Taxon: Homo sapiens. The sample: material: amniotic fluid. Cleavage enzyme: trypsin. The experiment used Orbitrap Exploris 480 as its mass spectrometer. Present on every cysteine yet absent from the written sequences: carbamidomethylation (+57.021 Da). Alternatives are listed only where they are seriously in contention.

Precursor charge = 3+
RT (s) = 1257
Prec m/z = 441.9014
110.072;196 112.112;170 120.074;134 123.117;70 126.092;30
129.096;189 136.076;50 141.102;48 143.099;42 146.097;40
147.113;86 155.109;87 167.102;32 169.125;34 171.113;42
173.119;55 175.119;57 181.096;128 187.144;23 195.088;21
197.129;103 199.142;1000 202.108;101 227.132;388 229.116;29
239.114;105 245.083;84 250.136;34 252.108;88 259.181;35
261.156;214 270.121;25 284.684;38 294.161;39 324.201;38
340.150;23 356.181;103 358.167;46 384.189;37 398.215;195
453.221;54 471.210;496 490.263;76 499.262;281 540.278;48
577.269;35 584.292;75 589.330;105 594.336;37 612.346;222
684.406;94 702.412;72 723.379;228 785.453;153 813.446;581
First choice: [Delta:H(2)C(2)]-SLEDLQLTHNK
Posterior probability: 90%
Runners-up: -
Modifications: an acetaldehyde adduct on the N-terminus
Precursor error: -0.5 ppm
Bonds covered: 8 of 10
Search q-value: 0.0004
Neutral mass: 1322.682 Da
Annotated peaks: [(147.113, "y(1) +K"), (261.156, "y(2) +N"), (398.215, "y(3) +H"), (499.262, "y(4) +T"), (250.136, "y(4)^2"), (612.346, "y(5) +L"), (356.181, "b(3) +[Delta:H(2)C(2)]-SLE"), (471.210, "b(4) +D"), (584.292, "b(5) +L"), (594.336, "y(5)-H2O"), (723.379, "y(6)-NH3"), (540.278, "y(9)-H2O^2"), (199.142, "a(2)"), (239.114, "internal TH"), (252.108, "internal HN"), (110.072, "imm H")]